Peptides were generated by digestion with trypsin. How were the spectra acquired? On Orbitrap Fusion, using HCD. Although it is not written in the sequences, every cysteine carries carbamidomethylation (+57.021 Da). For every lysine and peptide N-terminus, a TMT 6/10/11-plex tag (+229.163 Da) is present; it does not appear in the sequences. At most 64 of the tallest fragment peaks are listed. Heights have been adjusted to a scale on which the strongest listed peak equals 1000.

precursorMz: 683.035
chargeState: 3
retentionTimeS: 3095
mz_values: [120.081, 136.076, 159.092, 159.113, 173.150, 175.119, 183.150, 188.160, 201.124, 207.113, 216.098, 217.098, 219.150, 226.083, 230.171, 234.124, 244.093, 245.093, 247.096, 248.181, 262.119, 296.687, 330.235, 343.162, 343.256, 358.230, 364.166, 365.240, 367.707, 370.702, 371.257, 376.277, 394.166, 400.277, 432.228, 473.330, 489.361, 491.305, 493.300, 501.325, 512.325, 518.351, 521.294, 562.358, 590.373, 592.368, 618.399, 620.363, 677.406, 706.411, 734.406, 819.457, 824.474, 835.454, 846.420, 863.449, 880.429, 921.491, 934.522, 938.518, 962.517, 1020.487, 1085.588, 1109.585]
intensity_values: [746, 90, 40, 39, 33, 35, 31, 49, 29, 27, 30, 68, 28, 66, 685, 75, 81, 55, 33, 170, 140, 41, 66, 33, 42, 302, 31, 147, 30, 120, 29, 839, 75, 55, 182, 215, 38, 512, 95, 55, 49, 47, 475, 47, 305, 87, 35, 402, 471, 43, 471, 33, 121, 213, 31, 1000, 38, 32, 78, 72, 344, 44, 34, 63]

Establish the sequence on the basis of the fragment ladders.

Precursor (3+) at m/z 683.035: neutral mass 2046.083 Da.

For the y series, read from the C-terminus and start from water plus a proton (19.018):
y1 376.277: +357.259 = K(+229.16)
y2 491.305: +115.028 = D
y3 590.373: +99.068 = V
y4 677.406: +87.033 = S
y5 824.474: +147.068 = F
y6 938.518: +114.044 = N
y7 1085.588: +147.070 = F
From the end of the y ladder to the whole peptide (MH+): 961.50 = a gap, not read here

b-ion ladder, read starting at the N-terminus, from a single proton (1.007):
b1 358.230: +357.223 = Q with the terminal +229.16
b2 521.294: +163.064 = Y
b3 620.363: +99.069 = V
b4 734.406: +114.043 = N
b5 863.449: +129.043 = E
b6 962.517: +99.068 = V
b7 1109.585: +147.068 = F

The peptide in the match is QYVNEVFNFSVDK, at 2046.083 Da by calculation.

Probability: 0.99
Labelled peaks:
- y1, 376.277
- y2, 491.305
- y3, 590.373
- y4, 677.406
- y5, 824.474
- y6, 938.518
- y7, 1085.588
- b1, 358.230
- b2, 521.294
- b3, 620.363
- b4, 734.406
- b5, 863.449
- b6, 962.517
- b7, 1109.585
- y6-NH3, 921.491
- b5-NH3, 846.420
- a1, 330.235
- a2, 493.300
- a3, 592.368
- a4, 706.411
- a5, 835.454
- a6, 934.522
- internal-NE-CO, 216.098
- internal-NE-H2O, 226.083
- internal-FN-CO, 234.124
- internal-NE, 244.093
- internal-FN, 262.119
- internal-VNE, 343.162
- immonium F, 120.081
- immonium Y, 136.076
- cleaved tag, 230.171